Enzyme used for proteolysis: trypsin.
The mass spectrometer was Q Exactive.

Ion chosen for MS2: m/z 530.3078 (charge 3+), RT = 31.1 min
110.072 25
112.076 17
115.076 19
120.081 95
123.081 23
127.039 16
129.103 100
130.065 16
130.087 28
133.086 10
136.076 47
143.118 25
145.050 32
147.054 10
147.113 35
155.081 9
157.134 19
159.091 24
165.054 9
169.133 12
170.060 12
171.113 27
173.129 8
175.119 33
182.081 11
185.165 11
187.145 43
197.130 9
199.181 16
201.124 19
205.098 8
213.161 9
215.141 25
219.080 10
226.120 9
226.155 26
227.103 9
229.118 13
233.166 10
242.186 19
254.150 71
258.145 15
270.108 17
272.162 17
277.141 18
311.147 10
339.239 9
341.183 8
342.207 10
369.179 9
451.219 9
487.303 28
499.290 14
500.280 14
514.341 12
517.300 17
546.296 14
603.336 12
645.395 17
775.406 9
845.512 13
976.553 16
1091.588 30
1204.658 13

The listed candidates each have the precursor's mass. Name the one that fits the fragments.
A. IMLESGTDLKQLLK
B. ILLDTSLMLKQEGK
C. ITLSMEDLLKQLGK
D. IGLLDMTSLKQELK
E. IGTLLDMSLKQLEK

Option E: IGTLLDMSLKQLEK. b and y ions matched in the spectrum: 2 for A, 1 for B, 3 for C, 5 for D and 10 for E.

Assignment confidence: 99%
Peak assignments: 129.103 -> y1-H2O | 130.087 -> y1-NH3 | 143.118 -> a2 | 147.113 -> y1 | 171.113 -> b2 | 254.150 -> b3-H2O | 258.145 -> y2-H2O | 272.162 -> b3 | 499.290 -> y4-H2O | 500.280 -> y4-NH3 | 517.300 -> y4 | 546.296 -> y9 2+ | 645.395 -> y5 | 845.512 -> y7 | 976.553 -> y8 | 1091.588 -> y9 | 1204.658 -> y10